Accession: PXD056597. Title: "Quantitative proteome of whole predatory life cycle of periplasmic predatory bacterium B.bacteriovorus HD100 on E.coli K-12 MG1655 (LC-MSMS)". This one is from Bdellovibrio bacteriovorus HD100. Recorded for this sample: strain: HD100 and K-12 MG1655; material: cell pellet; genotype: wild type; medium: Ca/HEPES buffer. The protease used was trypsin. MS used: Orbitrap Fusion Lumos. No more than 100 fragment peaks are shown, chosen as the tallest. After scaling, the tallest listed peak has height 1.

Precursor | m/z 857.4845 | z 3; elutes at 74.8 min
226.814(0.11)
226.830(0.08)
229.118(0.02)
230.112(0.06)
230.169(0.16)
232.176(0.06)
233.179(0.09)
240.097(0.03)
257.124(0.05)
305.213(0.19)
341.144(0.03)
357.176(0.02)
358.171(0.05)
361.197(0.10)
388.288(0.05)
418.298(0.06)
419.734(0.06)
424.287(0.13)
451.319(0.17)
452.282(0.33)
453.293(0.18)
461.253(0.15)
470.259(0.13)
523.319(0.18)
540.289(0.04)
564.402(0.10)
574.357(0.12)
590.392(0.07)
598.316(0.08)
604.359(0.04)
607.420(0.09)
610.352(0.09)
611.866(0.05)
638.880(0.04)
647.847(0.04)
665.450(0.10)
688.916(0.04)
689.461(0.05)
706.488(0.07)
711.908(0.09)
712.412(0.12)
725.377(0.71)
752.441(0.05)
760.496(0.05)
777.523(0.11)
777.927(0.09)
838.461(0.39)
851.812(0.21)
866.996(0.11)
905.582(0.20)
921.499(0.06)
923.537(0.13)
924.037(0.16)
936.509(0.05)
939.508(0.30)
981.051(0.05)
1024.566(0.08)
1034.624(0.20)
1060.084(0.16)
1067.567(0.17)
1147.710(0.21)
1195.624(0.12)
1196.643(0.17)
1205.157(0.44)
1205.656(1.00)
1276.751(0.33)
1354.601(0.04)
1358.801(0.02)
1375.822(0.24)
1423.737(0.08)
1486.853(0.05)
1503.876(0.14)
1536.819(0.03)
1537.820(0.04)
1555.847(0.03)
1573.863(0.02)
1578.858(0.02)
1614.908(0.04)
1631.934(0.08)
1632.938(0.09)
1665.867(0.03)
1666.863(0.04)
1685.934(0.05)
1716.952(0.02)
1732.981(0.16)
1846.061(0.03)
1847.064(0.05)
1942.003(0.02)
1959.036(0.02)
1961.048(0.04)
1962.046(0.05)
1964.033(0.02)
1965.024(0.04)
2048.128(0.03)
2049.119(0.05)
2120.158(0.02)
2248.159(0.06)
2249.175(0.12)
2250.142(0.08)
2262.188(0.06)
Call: [+304.2071]-FASDITQQVELEQAVK[+304.2071]R [very strong]
PTMs: a TMTpro tag on the N-terminus and a TMTpro tag on K16
Calculated mass: 2569.4361 Da
Intensity explained: 62%
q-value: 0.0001
Organism: Bdellovibrio bacteriovorus
Precursor neutral mass: 2569.432 Da
Peak assignments:
  229.118 DI internal
  230.112 TQ internal
  257.124 QQ internal
  305.213 whole tag
  357.176 QVE internal
  358.171 TQQ internal
  424.287 a1
  452.282 b1
  453.293 y5(2+)
  470.259 QVEL internal
  523.319 b2
  574.357 y7(2+)
  590.392 y2-17
  607.420 y2
  610.352 b3
  638.880 y8(2+)
  689.461 y3-17
  706.488 y3
  725.377 b4
  752.441 y10(2+)
  760.496 y4-17
  777.523 y4
  838.461 b5
  851.812 precursor-17(3+)
  866.996 y12(2+)
  905.582 y5
  921.499 b6-18
  923.537 y13(2+)
  924.037 y13(2+)+i
  939.508 b6
  981.051 y14(2+)
  1024.566 y15(2+)
  1034.624 y6
  1060.084 y16(2+)
  1067.567 b7
  1147.710 y7
  1195.624 b8
  1276.751 y8
  1358.801 y9-17
  1375.822 y9
  1423.737 b10
  1486.853 y10-17
  1503.876 y10
  1536.819 b11
  1537.820 b11+i
  1614.908 y11-17
  1631.934 y11
  1632.938 y11+i
  1665.867 b12
  1666.863 b12+i
  1732.981 y12
  1846.061 y13
  1847.064 y13+i
  1964.033 b15
  1965.024 b15+i
  2048.128 y15
  2049.119 y15+i